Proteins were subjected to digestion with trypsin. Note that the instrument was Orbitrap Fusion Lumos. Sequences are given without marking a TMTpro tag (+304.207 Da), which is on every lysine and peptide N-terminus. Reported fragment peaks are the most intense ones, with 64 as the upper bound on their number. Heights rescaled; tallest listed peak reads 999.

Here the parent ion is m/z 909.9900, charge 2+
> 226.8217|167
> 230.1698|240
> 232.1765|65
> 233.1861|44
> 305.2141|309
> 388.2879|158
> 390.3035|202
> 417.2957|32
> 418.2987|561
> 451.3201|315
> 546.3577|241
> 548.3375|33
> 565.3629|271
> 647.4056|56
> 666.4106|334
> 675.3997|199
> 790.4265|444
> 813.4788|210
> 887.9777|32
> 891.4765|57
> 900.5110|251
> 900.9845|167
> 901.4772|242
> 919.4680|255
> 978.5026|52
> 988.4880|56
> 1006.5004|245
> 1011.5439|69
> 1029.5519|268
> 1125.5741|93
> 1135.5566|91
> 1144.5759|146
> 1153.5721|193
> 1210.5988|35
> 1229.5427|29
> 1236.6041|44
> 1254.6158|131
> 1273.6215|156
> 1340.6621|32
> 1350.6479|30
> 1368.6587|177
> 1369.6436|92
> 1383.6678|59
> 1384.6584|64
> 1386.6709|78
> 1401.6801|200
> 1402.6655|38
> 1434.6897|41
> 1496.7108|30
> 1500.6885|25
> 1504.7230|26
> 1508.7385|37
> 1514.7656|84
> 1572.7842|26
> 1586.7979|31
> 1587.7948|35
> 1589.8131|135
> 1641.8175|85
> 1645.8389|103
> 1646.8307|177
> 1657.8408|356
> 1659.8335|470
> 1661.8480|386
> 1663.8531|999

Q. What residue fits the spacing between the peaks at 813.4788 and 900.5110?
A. gap=87.0322; residue=serine (S); residue mass=87.0320

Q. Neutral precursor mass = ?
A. Multiplying (m/z − 1.00728) by 2 gives a neutral mass of 1817.965 Da.

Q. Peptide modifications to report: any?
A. No.

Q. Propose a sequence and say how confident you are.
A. LQEDESFTNK
Match probability: 99%

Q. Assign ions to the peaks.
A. 418.2987: b(1); 790.4265: b(4); 666.4106: y(3); 451.3201: y(1); 305.2141: tag ion; 565.3629: y(2); 1029.5519: y(6); 919.4680: b(5); 900.5110: y(5); 1006.5004: b(6); 901.4772: parent-NH3^2+; 546.3577: b(2); 813.4788: y(4); 390.3035: a(1); 1401.6801: y(9); 675.3997: b(3); 1153.5721: b(7); 1368.6587: b(9); 900.9845: parent-H2O^2+; 1273.6215: y(8); 1144.5759: y(7); 1254.6158: b(8); 1125.5741: a(7); 1135.5566: b(7)-H2O; 1011.5439: y(6)-H2O; 1384.6584: y(9)-NH3; 1383.6678: y(9)-H2O; 891.4765: a(5); 988.4880: b(6)-H2O; 647.4056: a(3); 978.5026: a(6); 1236.6041: b(8)-H2O; 548.3375: y(2)-NH3; 1340.6621: a(9); 1350.6479: b(9)-H2O

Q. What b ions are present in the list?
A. b1, b2, b3, b4, b5, b6, b7, b8 and b9.